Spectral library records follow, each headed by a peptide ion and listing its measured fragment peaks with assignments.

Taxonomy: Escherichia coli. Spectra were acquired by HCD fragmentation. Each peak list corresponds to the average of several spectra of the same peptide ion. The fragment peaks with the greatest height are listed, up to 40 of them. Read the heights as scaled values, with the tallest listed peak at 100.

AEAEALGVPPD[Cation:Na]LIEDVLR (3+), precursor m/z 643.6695
MZ=102.055|INT=42 imm E,
MZ=110.071|INT=26,
MZ=120.081|INT=28,
MZ=129.103|INT=30,
MZ=130.086|INT=17,
MZ=136.076|INT=17,
MZ=147.113|INT=28,
MZ=155.082|INT=27,
MZ=158.092|INT=12 y1-NH3,
MZ=173.092|INT=86 a2,
MZ=173.127|INT=13,
MZ=175.119|INT=98 y1,
MZ=201.087|INT=100 b2,
MZ=272.124|INT=39 b3,
MZ=288.203|INT=16 y2,
MZ=344.145|INT=12 int. EDV,
MZ=383.160|INT=12 b4-H2O,
MZ=387.273|INT=54 y3,
MZ=401.166|INT=13 b4,
MZ=502.298|INT=25 y4,
MZ=535.287|INT=14,
MZ=546.291|INT=14 y9^2,
MZ=583.827|INT=17,
MZ=586.302|INT=15 y10-NH3^2,
MZ=594.813|INT=36 y10^2,
MZ=631.343|INT=47 y5,
MZ=672.861|INT=52 y12^2,
MZ=729.404|INT=21 y13^2,
MZ=735.365|INT=71,
MZ=744.426|INT=25 y6,
MZ=763.362|INT=26,
MZ=764.929|INT=38 y14^2,
MZ=782.920|INT=16,
MZ=829.442|INT=20 y15^2,
MZ=857.507|INT=33 y7,
MZ=864.964|INT=45 y16^2,
MZ=872.417|INT=14,
MZ=1069.604|INT=26,
MZ=1072.503|INT=25 b11,
MZ=1342.657|INT=14
Conf.: very high, 99%

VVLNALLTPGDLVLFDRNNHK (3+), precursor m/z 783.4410
MZ=171.150|INT=68 a2,
MZ=175.119|INT=16,
MZ=183.150|INT=20,
MZ=186.088|INT=13 int. NA,
MZ=199.145|INT=72 b2,
MZ=211.145|INT=19,
MZ=215.140|INT=23 int. LT,
MZ=217.135|INT=12,
MZ=228.135|INT=32 int. LN,
MZ=229.156|INT=21,
MZ=244.130|INT=15,
MZ=270.109|INT=15 int. PGD,
MZ=327.204|INT=16 int. VLN,
MZ=367.236|INT=13,
MZ=383.187|INT=16 int. PGDL,
MZ=398.241|INT=20 int. VLNA,
MZ=497.309|INT=18 b5,
MZ=584.332|INT=16,
MZ=585.332|INT=28,
MZ=628.348|INT=13 y10^2,
MZ=668.360|INT=22 y5,
MZ=684.400|INT=37,
MZ=753.897|INT=16 y13-H2O^2,
MZ=754.391|INT=30 y13-NH3^2,
MZ=762.901|INT=100 y13^2,
MZ=804.914|INT=18 y14-NH3^2,
MZ=813.424|INT=59 y14^2,
MZ=861.454|INT=16 y15-NH3^2,
MZ=869.967|INT=46 y15^2,
MZ=926.507|INT=31 y16^2,
MZ=930.455|INT=21 y7,
MZ=962.030|INT=16 y17^2,
MZ=1019.552|INT=18,
MZ=1043.541|INT=28 y8,
MZ=1075.596|INT=14 y19^2,
MZ=1142.609|INT=16 y9,
MZ=1255.694|INT=15 y10,
MZ=1524.797|INT=52 y13,
MZ=1526.794|INT=16,
MZ=1625.844|INT=13 y14
Conf.: very high, 99%